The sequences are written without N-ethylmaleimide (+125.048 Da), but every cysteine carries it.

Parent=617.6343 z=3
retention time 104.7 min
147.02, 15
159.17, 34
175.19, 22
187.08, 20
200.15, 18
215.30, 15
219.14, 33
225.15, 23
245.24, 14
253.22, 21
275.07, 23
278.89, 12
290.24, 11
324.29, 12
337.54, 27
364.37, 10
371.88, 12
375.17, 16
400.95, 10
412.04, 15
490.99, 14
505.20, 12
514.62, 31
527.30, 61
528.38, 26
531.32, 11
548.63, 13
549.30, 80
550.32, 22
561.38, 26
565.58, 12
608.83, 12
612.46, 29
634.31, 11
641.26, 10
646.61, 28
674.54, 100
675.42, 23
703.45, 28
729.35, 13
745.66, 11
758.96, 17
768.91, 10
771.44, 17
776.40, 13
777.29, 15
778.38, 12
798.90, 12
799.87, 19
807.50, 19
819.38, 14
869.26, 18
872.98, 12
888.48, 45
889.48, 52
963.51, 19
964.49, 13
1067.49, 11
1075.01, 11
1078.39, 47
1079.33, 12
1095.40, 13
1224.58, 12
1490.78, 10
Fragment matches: 147.02 (y1), 549.30 (y5), 777.29 (y6), 963.51 (y7), 1078.39 (y8), 200.15 (b3²⁺), 527.30 (b4), 674.54 (b5), 888.48 (b7), 159.17 (imm. W), 528.38 (b4+i), 550.32 (y5+i), 675.42 (b5+i), 964.49 (y7+i), 1079.33 (y8+i)
Call: (ac)-RSIQFVDWCPTGFK
Probability correct: 85%
Mods: acetylation on the N-terminus
Formula: C86H123N21O23S
Monoisotopic mass: 1849.8821 Da
Share of listed intensity explained: 39%
Order not fixed by the main ion series: R1-I3, P10-F13

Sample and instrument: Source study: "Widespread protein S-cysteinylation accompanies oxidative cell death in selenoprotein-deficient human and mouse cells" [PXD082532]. Species in the dataset: Homo sapiens and Mus musculus. The sample: extract: in-gel tryptic digest. Proteolysis: trypsin. Instrument used: Orbitrap Fusion Lumos. Fragmentation used: HCD. Fragment tolerance: 0.5 m/z.